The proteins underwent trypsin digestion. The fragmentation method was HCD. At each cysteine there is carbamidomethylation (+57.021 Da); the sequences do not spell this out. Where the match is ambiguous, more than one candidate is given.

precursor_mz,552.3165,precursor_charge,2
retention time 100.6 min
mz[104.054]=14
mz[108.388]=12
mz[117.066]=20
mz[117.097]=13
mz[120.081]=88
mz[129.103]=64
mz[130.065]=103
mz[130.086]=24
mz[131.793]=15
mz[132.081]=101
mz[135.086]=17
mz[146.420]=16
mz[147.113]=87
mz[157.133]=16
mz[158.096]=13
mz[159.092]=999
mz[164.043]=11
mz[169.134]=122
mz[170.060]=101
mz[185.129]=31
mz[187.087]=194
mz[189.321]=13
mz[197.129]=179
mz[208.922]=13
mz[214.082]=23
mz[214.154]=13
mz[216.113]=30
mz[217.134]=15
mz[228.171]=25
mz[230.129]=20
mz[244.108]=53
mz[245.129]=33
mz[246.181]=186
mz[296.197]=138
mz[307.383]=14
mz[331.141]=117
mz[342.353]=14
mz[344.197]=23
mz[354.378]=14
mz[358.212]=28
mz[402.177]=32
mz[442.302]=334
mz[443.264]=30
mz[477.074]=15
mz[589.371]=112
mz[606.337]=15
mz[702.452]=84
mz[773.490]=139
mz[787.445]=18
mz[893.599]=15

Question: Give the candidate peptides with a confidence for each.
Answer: SGWALFPVVK (secure)

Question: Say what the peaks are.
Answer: a2 = 117.066; immonium F = 120.081; y1-18 = 129.103; y1-17 = 130.086; y1 = 147.113; internal AL-28 = 157.133; immonium W = 159.092; internal PV-28 = 169.134; internal AL = 185.129; internal PV = 197.129; internal GW-28 = 216.113; internal FP-28 = 217.134; y2-18 = 228.171; internal GW = 244.108; internal FP = 245.129; y2 = 246.181; internal PVV = 296.197; b3 = 331.141; internal FPV = 344.197; internal LFP = 358.212; b4 = 402.177; y4 = 442.302; internal FPVV = 443.264; y5 = 589.371; y6 = 702.452; y7 = 773.490

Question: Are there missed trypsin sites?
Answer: Zero.

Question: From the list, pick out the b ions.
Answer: b3 and b4.